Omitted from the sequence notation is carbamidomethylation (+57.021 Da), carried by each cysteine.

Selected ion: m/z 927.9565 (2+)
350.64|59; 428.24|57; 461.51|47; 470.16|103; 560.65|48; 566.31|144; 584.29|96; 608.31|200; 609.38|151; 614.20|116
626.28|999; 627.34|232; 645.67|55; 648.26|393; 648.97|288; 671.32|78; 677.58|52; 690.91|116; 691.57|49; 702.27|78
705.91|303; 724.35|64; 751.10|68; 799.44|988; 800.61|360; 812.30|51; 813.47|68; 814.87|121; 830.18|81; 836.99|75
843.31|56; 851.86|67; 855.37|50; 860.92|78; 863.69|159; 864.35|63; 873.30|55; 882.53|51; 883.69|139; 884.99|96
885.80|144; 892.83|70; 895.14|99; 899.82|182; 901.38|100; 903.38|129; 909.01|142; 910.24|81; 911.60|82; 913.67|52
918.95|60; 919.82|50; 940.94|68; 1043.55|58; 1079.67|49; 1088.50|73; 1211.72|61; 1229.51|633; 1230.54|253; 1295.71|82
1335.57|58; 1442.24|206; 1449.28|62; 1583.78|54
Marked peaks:
626.28	y5
883.69	y8
584.29	y12++
1295.71	y14
648.26	y14++
705.91	y15++
830.18	b9
901.38	b10
1043.55	b12
1229.51	b14
1583.78	b17
608.31	y5-H2O
724.35	y6-NH3
1079.67	y11-NH3
671.32	b7-NH3
813.47	b9-NH3
873.30	a10
918.95	precursor-H2O++
627.34	y5 M+1
1230.54	b14 M+1
Interpretation: SNKDDGAAAAAAADPTRPR
Confidence: 99%
Molecular formula: C74H123N27O29 | Theoretical neutral mass: 1853.8980 Da | Share of listed intensity explained: 43% | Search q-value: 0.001 | Source protein: Uncharacterized protein (CHLRE_17g721800v5, A0A2K3CQD9) | Position in protein: 58-76 | Organism: Chlamydomonas reinhardtii

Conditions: The sample was obtained from Chlamydomonas reinhardtii. Sample conditions: run type: fraction series; strain: UTEX 2337 (cell wall-less); material: whole cells; extract: nuclear extract (CelLytic PN kit); method: size exclusion fractionation (BioSep-SEC-s4000), Orbitrap Fusion; fraction: 14. Proteins were cut into peptides with trypsin. Fragment masses are of low resolution, good to about 0.5 m/z.